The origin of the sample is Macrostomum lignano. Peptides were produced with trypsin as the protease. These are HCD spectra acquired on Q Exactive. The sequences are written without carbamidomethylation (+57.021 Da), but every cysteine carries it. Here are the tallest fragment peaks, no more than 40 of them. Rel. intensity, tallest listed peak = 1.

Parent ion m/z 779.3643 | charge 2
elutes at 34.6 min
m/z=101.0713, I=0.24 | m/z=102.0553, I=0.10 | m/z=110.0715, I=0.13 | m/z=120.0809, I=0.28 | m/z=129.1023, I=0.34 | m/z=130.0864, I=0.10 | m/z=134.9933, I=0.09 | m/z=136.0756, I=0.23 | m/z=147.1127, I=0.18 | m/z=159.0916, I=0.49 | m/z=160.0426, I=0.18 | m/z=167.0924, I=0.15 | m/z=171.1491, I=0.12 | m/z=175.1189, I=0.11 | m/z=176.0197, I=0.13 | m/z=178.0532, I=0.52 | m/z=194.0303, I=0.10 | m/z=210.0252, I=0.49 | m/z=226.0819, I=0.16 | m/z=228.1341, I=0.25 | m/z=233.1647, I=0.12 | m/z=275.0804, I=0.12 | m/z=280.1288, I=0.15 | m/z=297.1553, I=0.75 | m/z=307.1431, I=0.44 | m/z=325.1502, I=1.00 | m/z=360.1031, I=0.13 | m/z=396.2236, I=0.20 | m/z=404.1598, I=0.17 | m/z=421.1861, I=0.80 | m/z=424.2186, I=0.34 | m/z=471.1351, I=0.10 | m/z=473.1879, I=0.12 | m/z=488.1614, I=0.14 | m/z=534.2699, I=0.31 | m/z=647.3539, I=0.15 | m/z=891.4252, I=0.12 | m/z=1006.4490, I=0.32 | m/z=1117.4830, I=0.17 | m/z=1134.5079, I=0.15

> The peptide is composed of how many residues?
13 amino acid residues.

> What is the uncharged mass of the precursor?
First m/z − 1.00728, then × 2: 1556.714 Da.

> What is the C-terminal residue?
That is lysine (K).

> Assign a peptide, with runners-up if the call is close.
* [-17.0265]-QNVVQDDELINCK (firm, 99%)

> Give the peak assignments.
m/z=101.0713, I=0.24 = immonium Q | m/z=102.0553, I=0.10 = immonium E | m/z=110.0715, I=0.13 = ? | m/z=120.0809, I=0.28 = ? | m/z=129.1023, I=0.34 = y(1)-H2O+ | m/z=130.0864, I=0.10 = y(1)-NH3+ | m/z=134.9933, I=0.09 = ? | m/z=136.0756, I=0.23 = ? | m/z=147.1127, I=0.18 = y(1)+ | m/z=159.0916, I=0.49 = ? | m/z=160.0426, I=0.18 = ? | m/z=167.0924, I=0.15 = ? | m/z=171.1491, I=0.12 = ? | m/z=175.1189, I=0.11 = ? | m/z=176.0197, I=0.13 = ? | m/z=178.0532, I=0.52 = ? | m/z=194.0303, I=0.10 = ? | m/z=210.0252, I=0.49 = ? | m/z=226.0819, I=0.16 = b(2)+ | m/z=228.1341, I=0.25 = internal VQ | m/z=233.1647, I=0.12 = ? | m/z=275.0804, I=0.12 = internal NC | m/z=280.1288, I=0.15 = ? | m/z=297.1553, I=0.75 = a(3)+ | m/z=307.1431, I=0.44 = y(2)+ | m/z=325.1502, I=1.00 = b(3)+ | m/z=360.1031, I=0.13 = internal DDE | m/z=396.2236, I=0.20 = a(4)+ | m/z=404.1598, I=0.17 = y(3)-NH3+ | m/z=421.1861, I=0.80 = y(3)+ | m/z=424.2186, I=0.34 = b(4)+ | m/z=471.1351, I=0.10 = ? | m/z=473.1879, I=0.12 = internal DDEL | m/z=488.1614, I=0.14 = internal QDDE | m/z=534.2699, I=0.31 = y(4)+ | m/z=647.3539, I=0.15 = y(5)+ | m/z=891.4252, I=0.12 = y(7)+ | m/z=1006.4490, I=0.32 = y(8)+ | m/z=1117.4830, I=0.17 = y(9)-NH3+ | m/z=1134.5079, I=0.15 = y(9)+

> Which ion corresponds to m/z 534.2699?
The ion observed at m/z 534.2699 is y(4)+. It represents the last 4 residues (INCK), charge 1+.

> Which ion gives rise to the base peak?
At m/z 325.1502 the ion is b(3)+, which denotes the first 3 residues (QNV), charge 1+.